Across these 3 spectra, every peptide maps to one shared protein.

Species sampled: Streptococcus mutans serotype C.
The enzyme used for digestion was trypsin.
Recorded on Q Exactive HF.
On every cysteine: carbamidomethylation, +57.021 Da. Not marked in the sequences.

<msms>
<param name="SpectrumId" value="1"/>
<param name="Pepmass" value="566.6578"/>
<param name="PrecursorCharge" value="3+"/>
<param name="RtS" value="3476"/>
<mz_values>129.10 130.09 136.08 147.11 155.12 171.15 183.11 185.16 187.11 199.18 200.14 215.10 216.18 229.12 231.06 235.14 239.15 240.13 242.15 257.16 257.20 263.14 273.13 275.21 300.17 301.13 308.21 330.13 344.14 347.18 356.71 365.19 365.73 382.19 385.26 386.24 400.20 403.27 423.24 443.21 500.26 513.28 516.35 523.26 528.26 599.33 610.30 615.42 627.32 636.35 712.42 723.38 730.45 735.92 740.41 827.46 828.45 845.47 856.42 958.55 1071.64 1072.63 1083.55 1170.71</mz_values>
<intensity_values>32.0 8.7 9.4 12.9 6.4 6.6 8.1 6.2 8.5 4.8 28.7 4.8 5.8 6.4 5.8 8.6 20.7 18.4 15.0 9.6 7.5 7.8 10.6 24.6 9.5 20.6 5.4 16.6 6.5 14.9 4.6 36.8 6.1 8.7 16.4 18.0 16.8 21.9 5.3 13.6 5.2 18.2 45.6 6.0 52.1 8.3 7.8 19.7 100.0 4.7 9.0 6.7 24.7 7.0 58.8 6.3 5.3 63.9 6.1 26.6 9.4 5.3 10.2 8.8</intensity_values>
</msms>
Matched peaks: y1 (147.11); y2 (275.21); y3 (403.27); y4 (516.35); y5 (615.42); y5 2+ (308.21); y6 (730.45); y6 2+ (365.73); y7 (845.47); y7 2+ (423.24); y8 (958.55); y9 (1071.64); y10 (1170.71); y12 2+ (735.92); b3 (365.19); b4 (528.26); b5 (627.32); b6 (740.41); b9 (1083.55); y1-H2O (129.10); y1-NH3 (130.09); y2-H2O (257.20); y3-H2O (385.26); y3-NH3 (386.24); y7-H2O (827.46); y7-NH3 (828.45); b3-H2O (347.18); b5-NH3 (610.30); b6-NH3 (723.38); a2 (200.14); a4 (500.26); a5 (599.33); a6 (712.42); internal-DV-CO (187.11); internal-DV (215.10); internal-ID (229.12); internal-DD (231.06); internal-YV-CO (235.14); internal-IQ (242.15); internal-QK (257.16); internal-YV (263.14); internal-HY-CO (273.13); internal-HY (301.13); internal-IDD (344.14); internal-HYV (400.20); internal-IDDV (443.21); internal-IHYV (513.28); immonium Y (136.08)
Best hit: NIHYVIIDDVIQKK
Posterior probability: 0.99
Not ruled out: none found

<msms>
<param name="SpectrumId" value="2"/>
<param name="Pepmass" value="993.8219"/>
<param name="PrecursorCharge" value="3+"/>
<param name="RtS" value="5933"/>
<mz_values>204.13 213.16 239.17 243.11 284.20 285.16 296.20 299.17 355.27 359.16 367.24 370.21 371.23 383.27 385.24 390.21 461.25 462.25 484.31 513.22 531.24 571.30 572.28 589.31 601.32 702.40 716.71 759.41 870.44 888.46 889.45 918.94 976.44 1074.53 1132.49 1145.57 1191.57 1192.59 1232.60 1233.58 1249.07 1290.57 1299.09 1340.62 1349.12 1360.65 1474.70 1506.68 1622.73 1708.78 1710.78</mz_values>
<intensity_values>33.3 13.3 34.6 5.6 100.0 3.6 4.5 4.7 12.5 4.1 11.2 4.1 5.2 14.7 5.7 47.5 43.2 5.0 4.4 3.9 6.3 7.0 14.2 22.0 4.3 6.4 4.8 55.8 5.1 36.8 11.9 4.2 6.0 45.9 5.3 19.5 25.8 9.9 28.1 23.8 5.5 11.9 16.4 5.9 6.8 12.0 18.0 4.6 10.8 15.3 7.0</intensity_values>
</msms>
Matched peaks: y2 (204.13); y3 (390.21); y4 (461.25); y5 (589.31); y6 (702.40); y7 (759.41); y8 (888.46); y9 (1074.53); y10 (1145.57); y11 (1232.60); y12 (1360.65); y13 (1474.70); y15 (1708.78); y16 2+ (918.94); y24 2+ (1299.09); b3 (284.20); b4 (383.27); b5 (484.31); y5-NH3 (572.28); y8-H2O (870.44); y24-NH3 2+ (1290.57); a4 (355.27); internal-IV (213.16); internal-NQ (243.11); internal-GLQ (299.17); internal-DDK (359.16); internal-GLQA (370.21); internal-AIVT (385.24)
Best hit: VAIVTDTGGVDDKSFNQSAWEGLQAWGK
Posterior probability: 0.98
Not ruled out: none found

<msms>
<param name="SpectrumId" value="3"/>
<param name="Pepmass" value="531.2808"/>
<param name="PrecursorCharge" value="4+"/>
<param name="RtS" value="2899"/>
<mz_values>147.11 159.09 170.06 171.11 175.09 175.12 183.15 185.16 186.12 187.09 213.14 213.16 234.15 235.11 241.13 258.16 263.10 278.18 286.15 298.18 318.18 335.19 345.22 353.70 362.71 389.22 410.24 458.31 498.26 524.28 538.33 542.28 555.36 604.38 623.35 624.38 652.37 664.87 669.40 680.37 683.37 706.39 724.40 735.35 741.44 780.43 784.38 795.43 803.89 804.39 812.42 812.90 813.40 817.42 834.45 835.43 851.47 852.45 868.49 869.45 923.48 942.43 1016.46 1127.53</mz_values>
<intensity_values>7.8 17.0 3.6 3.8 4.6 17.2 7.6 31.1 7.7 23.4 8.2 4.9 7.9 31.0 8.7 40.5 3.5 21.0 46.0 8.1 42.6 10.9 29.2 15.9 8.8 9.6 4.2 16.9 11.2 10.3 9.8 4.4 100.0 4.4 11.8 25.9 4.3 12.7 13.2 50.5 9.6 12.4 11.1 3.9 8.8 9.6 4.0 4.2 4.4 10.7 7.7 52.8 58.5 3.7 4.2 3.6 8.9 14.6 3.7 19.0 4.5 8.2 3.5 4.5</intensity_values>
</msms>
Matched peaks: y1 (147.11); y2 (234.15); y3 (335.19); y4 (498.26); y6 (683.37); y7 (812.42); y14 2+ (784.38); y15 2+ (812.90); y16 2+ (869.45); b2 (286.15); b15 3+ (542.28); y15-H2O 2+ (803.89); y15-NH3 2+ (804.39); a2 (258.16); immonium W (159.09); y15 2+ 13C (813.40)
Best hit: VWVIGVDRDQAAEGKYTSK
Posterior probability: 0.99
Not ruled out: none found

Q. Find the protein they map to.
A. BMP family protein (lpp, Q4U3W7).

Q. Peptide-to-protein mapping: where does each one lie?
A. VAIVTDTGGVDDKSFNQSAWEGLQAWGK (38-65), NIHYVIIDDVIQKK (121-134), VWVIGVDRDQAAEGKYTSK (252-270).

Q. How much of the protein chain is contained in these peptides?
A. Residue count: 61 covered of 349 total (17%).